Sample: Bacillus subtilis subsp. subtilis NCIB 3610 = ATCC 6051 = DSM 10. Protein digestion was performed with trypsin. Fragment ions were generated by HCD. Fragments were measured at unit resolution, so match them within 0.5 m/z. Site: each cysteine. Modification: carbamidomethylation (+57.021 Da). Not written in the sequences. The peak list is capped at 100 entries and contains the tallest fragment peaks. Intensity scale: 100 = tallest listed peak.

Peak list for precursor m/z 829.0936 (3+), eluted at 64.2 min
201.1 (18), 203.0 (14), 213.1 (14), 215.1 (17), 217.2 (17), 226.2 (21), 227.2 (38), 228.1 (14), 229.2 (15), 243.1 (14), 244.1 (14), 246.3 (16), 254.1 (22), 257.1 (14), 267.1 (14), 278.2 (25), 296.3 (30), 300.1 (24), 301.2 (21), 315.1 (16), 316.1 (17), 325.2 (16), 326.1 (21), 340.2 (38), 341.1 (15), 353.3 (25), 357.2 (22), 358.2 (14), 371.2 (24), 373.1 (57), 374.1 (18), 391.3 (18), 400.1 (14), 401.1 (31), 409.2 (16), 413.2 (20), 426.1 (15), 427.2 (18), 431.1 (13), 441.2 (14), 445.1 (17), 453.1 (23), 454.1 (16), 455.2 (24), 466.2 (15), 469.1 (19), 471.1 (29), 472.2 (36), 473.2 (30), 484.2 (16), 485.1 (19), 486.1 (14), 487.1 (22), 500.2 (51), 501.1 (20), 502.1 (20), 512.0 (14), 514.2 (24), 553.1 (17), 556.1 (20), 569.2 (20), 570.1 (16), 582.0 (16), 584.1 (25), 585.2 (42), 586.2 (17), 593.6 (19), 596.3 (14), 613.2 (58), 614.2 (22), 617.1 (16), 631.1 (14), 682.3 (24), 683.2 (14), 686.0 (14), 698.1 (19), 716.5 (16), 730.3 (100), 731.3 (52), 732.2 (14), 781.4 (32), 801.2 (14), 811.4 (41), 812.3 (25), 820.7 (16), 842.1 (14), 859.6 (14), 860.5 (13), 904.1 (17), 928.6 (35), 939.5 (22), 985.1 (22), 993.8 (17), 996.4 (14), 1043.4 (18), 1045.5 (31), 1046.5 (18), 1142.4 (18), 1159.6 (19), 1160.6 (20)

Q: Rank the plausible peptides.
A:
1. FGPVVLPAMANQTNWEPELLMK: 99%

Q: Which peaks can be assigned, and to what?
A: y6 at 730.3 | b12(2+) or b6 at 613.2 | y3-H2O at 373.1 | y6+i at 731.3 | b5 at 500.2 | a5 at 472.2 | b8 at 781.4 | y8 at 1045.5 | b4 at 401.1 | y2 at 278.2 | b5+i at 501.1 | y9 at 1159.6 | y3 or b8(2+) at 391.3 | y8+i at 1046.5 | y3-H2O+i at 374.1

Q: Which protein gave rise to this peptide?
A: Polyketide synthase PksJ (pksJ, P40806), residues 4405 to 4426.

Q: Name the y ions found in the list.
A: y2, y6, y8 and y9.

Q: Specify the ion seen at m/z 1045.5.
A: m/z 1045.5 is labelled y8, which refers to the last 8 residues (WEPELLMK), charge 1+.

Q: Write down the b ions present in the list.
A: b4, b5 and b8.